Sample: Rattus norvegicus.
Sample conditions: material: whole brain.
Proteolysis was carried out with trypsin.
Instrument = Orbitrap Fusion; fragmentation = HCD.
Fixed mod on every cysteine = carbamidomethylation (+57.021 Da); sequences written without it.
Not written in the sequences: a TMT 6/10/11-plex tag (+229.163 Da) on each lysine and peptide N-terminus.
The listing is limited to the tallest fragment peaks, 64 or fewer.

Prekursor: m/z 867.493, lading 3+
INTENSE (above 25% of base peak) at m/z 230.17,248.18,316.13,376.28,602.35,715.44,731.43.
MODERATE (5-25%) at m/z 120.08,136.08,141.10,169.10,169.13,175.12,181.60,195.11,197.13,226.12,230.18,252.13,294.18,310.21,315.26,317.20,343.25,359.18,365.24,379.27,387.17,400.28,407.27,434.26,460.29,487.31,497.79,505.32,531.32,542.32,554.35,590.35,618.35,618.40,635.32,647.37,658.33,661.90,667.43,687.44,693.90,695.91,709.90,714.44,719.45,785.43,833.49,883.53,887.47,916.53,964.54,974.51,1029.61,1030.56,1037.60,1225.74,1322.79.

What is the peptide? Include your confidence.
IGMAIPAM(ox)AIPPVIM(ox)NTLEK
Conf.: very strong, 98%
Lower-ranked matches: nothing close

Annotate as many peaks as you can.
b5 715.44
tag ion 230.17
b4 602.35
internal PAM(ox) 316.13
y1 376.28
a5 687.44
b1 343.25
internal IPPV 407.27
y10-CH4SO 2+ 661.90
y2 505.32
internal PPV 294.18
y3 618.40
a1 315.26
y5 833.49
internal PAM(ox)A 387.17
y10-CH4SO 1322.79
b2 400.28
y6-CH4SO 916.53
y10 2+ 693.90
b7 883.53
b3 531.32
y4 719.45
y7-CH4SO 1029.61
b8 1030.56
y9-CH4SO 1225.74
internal PVI 310.21
b9-CH4SO 1037.60
y2-H2O 487.31

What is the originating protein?
Sideroflexin-3 (Sfxn3, Q9JHY2), residues 233 to 252.

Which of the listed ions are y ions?
y1, y2, y3, y4, y5 and y10.

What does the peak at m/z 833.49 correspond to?
mz=833.49; ion=y5; description=the last 5 residues (NTLEK), charge 1+